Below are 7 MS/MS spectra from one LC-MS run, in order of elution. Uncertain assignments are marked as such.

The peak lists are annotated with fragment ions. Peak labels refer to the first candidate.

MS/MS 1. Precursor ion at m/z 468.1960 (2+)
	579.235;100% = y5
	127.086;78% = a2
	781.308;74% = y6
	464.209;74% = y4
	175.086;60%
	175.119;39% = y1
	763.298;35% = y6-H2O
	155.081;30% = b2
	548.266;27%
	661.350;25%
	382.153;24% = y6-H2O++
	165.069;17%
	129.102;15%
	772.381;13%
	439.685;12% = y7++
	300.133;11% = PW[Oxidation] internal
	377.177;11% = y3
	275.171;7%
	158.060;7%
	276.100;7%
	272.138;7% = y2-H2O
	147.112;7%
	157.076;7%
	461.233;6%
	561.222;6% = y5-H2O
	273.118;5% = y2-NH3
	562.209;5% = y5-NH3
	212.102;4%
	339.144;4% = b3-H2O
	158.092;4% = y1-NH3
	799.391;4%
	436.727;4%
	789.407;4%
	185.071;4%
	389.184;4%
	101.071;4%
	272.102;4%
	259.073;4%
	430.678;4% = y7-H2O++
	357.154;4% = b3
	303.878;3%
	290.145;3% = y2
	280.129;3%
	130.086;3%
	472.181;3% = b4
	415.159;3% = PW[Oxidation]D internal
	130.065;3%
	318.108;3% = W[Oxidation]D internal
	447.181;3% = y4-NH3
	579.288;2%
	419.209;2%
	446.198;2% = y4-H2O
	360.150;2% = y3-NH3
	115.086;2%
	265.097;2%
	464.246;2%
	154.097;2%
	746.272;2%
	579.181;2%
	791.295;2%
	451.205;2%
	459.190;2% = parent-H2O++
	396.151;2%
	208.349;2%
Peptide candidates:
#1 GPW[Oxidation]DSSDR, highly likely, 90%
PTMs: oxidation on W3
Bond coverage: 7 of 7
Neutral mass: 934.377 Da
Residues the ladder does not order: none

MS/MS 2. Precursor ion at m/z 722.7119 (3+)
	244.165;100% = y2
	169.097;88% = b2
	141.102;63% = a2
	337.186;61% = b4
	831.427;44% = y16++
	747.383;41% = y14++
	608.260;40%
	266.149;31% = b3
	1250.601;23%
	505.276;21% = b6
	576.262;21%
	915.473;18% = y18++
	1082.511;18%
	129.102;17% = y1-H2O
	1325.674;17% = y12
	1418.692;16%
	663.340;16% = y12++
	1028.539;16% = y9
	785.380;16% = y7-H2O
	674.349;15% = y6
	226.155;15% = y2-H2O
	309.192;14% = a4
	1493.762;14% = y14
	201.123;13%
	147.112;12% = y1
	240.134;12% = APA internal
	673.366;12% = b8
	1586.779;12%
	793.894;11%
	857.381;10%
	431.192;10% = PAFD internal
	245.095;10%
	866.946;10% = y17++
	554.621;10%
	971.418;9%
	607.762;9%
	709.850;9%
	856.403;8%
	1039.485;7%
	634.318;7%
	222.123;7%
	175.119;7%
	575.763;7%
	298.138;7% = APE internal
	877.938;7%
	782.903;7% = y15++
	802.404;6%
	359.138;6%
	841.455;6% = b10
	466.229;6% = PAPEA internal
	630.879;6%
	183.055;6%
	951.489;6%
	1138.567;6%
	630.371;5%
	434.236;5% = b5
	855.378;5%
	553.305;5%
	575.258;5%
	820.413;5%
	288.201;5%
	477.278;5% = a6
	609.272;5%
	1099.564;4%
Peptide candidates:
#1 PAPAPAPAPAPEAPKEPAFDPK, almost certain, 99%
PTMs: none
Bond coverage: 12 of 21
Neutral mass: 2165.114 Da
Residues the ladder does not order: P1-A2, P9-A10, P11-A13, P14-E16, P17-D20

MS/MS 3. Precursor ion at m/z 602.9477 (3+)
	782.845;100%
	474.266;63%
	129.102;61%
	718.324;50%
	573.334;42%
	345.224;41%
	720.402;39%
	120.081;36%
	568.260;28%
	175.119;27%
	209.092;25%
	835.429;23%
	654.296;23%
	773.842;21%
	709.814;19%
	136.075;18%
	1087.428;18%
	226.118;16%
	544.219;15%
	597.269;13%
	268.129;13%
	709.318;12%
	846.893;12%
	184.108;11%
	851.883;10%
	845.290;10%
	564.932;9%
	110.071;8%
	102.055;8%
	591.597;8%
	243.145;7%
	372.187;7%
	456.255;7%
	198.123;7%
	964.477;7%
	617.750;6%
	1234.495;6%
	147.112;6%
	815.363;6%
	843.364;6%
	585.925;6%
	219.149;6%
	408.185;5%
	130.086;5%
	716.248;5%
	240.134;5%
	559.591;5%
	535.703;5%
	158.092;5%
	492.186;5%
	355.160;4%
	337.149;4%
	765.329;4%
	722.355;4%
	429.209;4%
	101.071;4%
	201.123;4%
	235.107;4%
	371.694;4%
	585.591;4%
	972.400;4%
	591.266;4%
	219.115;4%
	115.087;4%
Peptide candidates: no reliable match
Neutral mass: 1805.821 Da

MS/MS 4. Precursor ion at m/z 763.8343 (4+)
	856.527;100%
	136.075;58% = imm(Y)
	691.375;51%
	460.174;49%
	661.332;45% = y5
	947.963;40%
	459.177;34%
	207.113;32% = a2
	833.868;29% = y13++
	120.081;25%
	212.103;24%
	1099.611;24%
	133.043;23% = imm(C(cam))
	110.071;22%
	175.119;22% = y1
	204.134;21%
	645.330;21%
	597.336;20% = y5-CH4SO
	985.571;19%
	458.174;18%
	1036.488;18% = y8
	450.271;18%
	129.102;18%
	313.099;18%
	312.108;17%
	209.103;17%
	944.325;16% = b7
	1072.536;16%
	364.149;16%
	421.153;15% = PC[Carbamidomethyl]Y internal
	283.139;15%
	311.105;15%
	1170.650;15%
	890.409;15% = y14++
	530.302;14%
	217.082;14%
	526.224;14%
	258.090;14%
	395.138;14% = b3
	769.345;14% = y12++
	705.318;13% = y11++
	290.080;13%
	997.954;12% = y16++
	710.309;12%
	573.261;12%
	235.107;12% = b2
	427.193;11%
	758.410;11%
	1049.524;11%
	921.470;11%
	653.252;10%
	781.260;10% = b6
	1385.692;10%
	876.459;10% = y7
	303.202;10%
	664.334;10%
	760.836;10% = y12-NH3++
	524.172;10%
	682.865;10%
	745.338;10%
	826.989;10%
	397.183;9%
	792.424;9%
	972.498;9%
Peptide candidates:
#1 AYC[Carbamidomethyl]EPC[Carbamidomethyl]YINTLEQC[Carbamidomethyl]NVC[Carbamidomethyl]SKPIM[Oxidation]ER selected as M+1, highly likely, 95%
PTMs: carbamidomethylation on C3, carbamidomethylation on C6, carbamidomethylation on C14, carbamidomethylation on C17 and oxidation on M22
Bond coverage: 13 of 23
Neutral mass: 3051.308 Da (M+1 peak)
Residues the ladder does not order: A1-Y2, E4-C6, N9-T10, C14-V16, S18-K19, P20-E23

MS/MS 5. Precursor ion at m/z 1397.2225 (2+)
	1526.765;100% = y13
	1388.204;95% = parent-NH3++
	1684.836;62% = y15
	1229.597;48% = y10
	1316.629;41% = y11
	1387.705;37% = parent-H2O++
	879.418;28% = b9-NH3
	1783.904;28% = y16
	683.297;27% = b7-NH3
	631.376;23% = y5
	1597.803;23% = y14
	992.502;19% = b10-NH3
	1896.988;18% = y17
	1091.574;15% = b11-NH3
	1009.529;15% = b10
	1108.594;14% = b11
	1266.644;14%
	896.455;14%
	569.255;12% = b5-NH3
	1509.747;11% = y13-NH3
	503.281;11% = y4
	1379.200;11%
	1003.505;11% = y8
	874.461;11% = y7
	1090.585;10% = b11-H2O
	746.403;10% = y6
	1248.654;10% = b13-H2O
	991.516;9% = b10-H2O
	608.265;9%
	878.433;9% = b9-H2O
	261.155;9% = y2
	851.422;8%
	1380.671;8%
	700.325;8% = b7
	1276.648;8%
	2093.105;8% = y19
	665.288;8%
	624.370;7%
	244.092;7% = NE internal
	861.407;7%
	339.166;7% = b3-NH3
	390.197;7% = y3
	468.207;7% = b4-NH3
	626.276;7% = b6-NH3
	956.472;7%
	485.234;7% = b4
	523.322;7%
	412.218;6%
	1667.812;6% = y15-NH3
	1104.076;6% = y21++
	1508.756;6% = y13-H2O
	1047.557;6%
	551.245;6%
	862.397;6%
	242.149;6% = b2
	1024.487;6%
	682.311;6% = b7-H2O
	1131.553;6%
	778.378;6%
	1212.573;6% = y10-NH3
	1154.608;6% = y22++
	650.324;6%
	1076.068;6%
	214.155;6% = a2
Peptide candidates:
#1 QLNETGGPVLVSAPISPEEQDKLENK selected as M+1, almost certain, 99%
PTMs: none
Bond coverage: 18 of 25
Neutral mass: 2792.430 Da (M+1 peak)
Residues the ladder does not order: Q1-L2, N3-E4, P8-V9, P14-I15, P17-E18, N25-K26

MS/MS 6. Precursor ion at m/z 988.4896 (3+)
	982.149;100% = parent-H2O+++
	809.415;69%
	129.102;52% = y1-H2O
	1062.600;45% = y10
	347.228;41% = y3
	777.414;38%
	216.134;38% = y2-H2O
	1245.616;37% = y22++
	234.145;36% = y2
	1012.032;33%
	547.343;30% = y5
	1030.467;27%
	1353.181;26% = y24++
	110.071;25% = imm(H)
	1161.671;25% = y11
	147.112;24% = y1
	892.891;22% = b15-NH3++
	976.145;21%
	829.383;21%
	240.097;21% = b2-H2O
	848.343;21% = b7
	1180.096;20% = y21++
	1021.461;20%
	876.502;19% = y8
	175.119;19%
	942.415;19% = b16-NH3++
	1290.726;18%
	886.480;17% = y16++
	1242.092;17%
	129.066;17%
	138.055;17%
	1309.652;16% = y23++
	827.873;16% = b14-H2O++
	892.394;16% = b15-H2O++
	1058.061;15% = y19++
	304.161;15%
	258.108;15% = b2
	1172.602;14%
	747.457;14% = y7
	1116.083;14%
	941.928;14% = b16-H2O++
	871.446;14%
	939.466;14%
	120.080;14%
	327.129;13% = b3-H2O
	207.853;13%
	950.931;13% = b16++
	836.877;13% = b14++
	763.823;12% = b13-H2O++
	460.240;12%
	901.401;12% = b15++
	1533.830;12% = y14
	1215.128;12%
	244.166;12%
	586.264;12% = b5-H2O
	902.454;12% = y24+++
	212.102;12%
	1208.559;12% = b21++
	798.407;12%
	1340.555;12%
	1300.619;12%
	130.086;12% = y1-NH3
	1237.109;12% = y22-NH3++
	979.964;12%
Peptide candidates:
#1 EQSKMEDTLEHTDKEVSVETVSILSK selected as M+1, almost certain, 99%
PTMs: none
Bond coverage: 16 of 25
Neutral mass: 2962.447 Da (M+1 peak)
Residues the ladder does not order: E1-Q2, E6-D7, T8-E10, H11-T12, D13-K14, S17-V18, T20-V21, S22-I23

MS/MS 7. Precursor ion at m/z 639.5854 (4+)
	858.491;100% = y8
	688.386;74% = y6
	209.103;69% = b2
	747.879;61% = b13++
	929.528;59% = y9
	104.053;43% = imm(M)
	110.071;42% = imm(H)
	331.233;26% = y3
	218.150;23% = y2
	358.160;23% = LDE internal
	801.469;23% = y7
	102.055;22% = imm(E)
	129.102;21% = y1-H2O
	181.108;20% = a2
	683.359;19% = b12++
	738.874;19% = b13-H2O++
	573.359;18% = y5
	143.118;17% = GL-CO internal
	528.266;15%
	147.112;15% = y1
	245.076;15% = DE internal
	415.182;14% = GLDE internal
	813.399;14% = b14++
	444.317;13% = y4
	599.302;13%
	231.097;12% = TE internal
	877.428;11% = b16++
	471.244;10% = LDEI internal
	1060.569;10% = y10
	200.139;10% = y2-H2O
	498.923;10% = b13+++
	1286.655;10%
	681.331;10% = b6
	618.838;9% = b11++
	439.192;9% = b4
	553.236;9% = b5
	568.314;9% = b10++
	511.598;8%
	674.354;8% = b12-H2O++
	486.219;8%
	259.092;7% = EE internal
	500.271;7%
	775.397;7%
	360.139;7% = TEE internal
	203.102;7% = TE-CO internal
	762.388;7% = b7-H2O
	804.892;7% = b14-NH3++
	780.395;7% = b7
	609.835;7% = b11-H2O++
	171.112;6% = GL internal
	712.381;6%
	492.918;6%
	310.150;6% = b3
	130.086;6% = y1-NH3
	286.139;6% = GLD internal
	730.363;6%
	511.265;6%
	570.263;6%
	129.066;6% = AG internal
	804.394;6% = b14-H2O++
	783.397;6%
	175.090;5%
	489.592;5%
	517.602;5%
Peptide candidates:
#1 HATENKVKNLTEEMAGLDEIIAK selected as M+1, almost certain, 99%
PTMs: none
Bond coverage: 19 of 22
Neutral mass: 2554.312 Da (M+1 peak)
Residues the ladder does not order: H1-A2, K8-L10

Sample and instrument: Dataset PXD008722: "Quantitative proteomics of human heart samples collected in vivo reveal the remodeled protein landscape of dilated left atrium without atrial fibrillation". The sample was obtained from Homo sapiens. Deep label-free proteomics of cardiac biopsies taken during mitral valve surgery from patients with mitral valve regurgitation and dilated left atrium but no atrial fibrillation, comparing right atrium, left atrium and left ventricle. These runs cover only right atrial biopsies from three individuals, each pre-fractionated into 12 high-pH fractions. The sample: material: right atrium biopsy; clinical group: mitral valve regurgitation; fraction: 2. The proteins underwent trypsin digestion. For these measurements the instrument was Q Exactive and fragmentation was done by HCD.